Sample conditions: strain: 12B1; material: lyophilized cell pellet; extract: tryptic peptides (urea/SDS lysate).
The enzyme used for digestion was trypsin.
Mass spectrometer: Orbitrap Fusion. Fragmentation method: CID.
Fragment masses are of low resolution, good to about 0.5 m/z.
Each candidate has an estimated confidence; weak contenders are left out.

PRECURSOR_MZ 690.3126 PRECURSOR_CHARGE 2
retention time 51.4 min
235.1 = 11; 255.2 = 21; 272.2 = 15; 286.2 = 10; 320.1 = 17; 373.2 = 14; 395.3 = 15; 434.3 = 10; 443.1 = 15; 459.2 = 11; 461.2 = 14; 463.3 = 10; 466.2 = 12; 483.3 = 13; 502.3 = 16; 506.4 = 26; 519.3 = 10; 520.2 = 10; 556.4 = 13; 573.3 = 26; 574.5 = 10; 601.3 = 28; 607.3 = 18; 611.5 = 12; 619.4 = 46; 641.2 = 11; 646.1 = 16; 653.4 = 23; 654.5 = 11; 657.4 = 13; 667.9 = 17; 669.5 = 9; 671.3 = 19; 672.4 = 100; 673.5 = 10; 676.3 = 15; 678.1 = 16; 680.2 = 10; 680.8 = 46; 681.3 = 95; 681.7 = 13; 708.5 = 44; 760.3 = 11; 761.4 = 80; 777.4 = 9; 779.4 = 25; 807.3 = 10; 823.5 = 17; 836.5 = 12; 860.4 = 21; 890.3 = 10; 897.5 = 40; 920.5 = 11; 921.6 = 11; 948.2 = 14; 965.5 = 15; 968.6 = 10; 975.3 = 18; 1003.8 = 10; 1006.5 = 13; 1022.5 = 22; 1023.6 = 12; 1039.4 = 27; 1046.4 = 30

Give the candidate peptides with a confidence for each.
AYVADVC[+57.0215]PAEER (99%)

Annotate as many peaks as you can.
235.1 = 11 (b2); 255.2 = 21 (?); 272.2 = 15 (?); 286.2 = 10 (y2-H2O); 320.1 = 17 (?); 373.2 = 14 (?); 395.3 = 15 (?); 434.3 = 10 (?); 443.1 = 15 (?); 459.2 = 11 (?); 461.2 = 14 (?); 463.3 = 10 (?); 466.2 = 12 (?); 483.3 = 13 (?); 502.3 = 16 (b5-H2O); 506.4 = 26 (?); 519.3 = 10 (?); 520.2 = 10 (b5); 556.4 = 13 (?); 573.3 = 26 (y10++); 574.5 = 10 (?); 601.3 = 28 (y5); 607.3 = 18 (?); 611.5 = 12 (?); 619.4 = 46 (b6); 641.2 = 11 (?); 646.1 = 16 (?); 653.4 = 23 (?); 654.5 = 11 (?); 657.4 = 13 (?); 667.9 = 17 (?); 669.5 = 9 (?); 671.3 = 19 (?); 672.4 = 100 (?); 673.5 = 10 (?); 676.3 = 15 (?); 678.1 = 16 (?); 680.2 = 10 (?); 680.8 = 46 (?); 681.3 = 95 (prec-H2O++); 681.7 = 13 (?); 708.5 = 44 (?); 760.3 = 11 (?); 761.4 = 80 (y6); 777.4 = 9 (?); 779.4 = 25 (b7); 807.3 = 10 (?); 823.5 = 17 (?); 836.5 = 12 (?); 860.4 = 21 (y7); 890.3 = 10 (?); 897.5 = 40 (?); 920.5 = 11 (?); 921.6 = 11 (?); 948.2 = 14 (?); 965.5 = 15 (?); 968.6 = 10 (?); 975.3 = 18 (y8); 1003.8 = 10 (?); 1006.5 = 13 (?); 1022.5 = 22 (?); 1023.6 = 12 (?); 1039.4 = 27 (?); 1046.4 = 30 (y9)

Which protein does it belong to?
Major facilitator superfamily (MFS) profile domain-containing protein (AB1Y20_011480, A0AB34IHA2), residues 118 to 129.

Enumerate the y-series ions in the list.
y5, y6, y7, y8, y9 and y10.

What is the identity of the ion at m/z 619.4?
It is b6 at m/z 619.4: the first 6 residues (AYVADV), charge 1+.